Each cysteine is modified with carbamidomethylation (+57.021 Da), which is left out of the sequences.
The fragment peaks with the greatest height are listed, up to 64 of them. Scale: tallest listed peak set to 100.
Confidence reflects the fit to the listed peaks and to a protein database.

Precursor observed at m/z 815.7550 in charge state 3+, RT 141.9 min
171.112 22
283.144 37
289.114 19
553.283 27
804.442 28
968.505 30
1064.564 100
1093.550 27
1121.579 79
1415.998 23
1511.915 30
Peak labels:
804.44	y7
1064.56	y9
1121.58	y10
171.11	b2
Best hit: VAFYTALTDAGTLGPYNTDITLK
Certainty: 60%

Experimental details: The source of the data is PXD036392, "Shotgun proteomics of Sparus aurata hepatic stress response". Source species: Sparus aurata. Recorded for this sample: material: liver; trial: hypoxia; time: 48 h. Protease: trypsin. Run on Q Exactive.